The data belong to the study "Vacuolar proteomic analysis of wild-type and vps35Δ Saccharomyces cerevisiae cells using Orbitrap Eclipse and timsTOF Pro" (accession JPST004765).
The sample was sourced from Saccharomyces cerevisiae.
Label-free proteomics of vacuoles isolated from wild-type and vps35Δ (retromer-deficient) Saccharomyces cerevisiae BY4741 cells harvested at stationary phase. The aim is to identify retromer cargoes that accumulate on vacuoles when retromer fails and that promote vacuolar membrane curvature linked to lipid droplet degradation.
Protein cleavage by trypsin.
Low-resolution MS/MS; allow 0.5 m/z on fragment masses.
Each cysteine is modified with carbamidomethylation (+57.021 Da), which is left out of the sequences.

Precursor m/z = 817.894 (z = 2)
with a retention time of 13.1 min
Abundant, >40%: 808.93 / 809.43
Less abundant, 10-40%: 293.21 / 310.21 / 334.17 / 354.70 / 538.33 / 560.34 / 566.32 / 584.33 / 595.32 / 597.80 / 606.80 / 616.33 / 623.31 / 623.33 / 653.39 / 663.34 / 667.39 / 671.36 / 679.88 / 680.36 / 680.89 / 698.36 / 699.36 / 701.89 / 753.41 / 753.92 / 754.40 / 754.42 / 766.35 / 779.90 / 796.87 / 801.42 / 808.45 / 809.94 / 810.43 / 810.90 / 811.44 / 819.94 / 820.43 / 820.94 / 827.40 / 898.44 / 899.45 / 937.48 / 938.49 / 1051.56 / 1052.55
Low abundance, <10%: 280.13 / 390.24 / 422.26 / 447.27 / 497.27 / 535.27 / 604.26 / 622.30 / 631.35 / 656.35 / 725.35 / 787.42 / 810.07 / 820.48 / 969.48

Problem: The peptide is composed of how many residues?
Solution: The peptide has 14 residues.

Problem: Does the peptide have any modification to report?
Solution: None.

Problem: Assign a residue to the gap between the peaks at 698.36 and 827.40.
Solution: Between the peaks lies a gap of 129.04, matching glutamate (E), for which the residue mass is 129.04.

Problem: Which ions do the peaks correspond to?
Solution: y2-17 293.21 | y2 310.21 | b3 390.24 | b4 447.27 | y4 538.33 | b5-18 566.32 | b5 584.33 | y11^2 623.33 | y12^2 679.88 | b6-18 680.36 | b6 698.36 | y13^2 753.41 | y7 808.45 | p-18^2 808.93 | b7 827.40 | b8 898.44 | y8 937.48 | b9 969.48 | y9 1051.56

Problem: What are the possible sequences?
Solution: EFLGHNEAAQDIYK
Certainty: very strong